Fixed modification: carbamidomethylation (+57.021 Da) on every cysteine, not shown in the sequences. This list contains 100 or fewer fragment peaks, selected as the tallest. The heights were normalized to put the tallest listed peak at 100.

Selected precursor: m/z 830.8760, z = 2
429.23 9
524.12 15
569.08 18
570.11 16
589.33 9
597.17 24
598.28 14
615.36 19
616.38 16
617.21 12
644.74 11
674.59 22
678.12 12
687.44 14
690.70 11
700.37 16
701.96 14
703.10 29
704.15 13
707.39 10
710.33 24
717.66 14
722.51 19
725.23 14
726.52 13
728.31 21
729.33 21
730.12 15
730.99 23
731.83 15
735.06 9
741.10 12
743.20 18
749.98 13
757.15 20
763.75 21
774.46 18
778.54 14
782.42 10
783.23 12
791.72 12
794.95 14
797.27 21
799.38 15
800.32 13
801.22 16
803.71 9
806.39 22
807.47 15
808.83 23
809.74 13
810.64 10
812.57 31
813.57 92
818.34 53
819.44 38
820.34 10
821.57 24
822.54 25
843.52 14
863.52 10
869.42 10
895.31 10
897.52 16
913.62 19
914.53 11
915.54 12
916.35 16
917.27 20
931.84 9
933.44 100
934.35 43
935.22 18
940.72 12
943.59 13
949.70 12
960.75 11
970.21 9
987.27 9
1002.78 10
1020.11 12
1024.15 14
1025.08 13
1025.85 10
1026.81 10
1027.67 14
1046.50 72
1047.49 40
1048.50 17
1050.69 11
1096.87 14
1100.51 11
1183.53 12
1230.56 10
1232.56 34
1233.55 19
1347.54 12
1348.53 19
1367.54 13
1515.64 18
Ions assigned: {"589.33": "y_5+", "818.34": "y_7+ +DN", "933.44": "y_8+ +D", "1046.50": "y_9+ +L", "1232.56": "y_10+ +W", "1347.54": "y_11+ +D", "730.99": "y_12++ +L", "429.23": "b_4+", "615.36": "b_5+ +W", "728.31": "b_6+ +L", "916.35": "y_8-NH3+", "597.17": "b_5-H2O+", "710.33": "b_6-H2O+", "1367.54": "b_12-H2O+", "700.37": "a_6+", "934.35": "y_8+ 13C", "1047.49": "y_9+ 13C", "1233.55": "y_10+ 13C"}
Matches: {"EALDWLDDNQNAEK": 0.99}
Molecular formula: C70H105N19O28
Calculated monoisotopic mass: 1659.7376 Da
Intensity explained: 30%
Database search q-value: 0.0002
From protein: Luminal-binding protein 5 (KP509_32G054900, A0A8T2QVH8)
Protein positions: 624-637
Neutral mass: 1659.737 Da
Order not fixed by the main ion series: E1-A2, D8-N9, Q10-K14

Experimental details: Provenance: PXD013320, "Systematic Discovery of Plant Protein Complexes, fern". This sample is of Ceratopteris richardii origin. Frozen fronds powdered, extracted in Tris/NaCl/NP40 buffer, fractionated by SEC (BioSep SEC-s4000), SP3 bead digestion with trypsin, C18 desalting, Orbitrap Fusion data-dependent CID, 75 min gradient. Conditions of this sample: run type: fraction series; material: frond extract; extract: native extract, size exclusion chromatography. Digest: trypsin. Note that the instrument was Orbitrap Fusion. Low-resolution MS/MS; allow 0.5 m/z on fragment masses.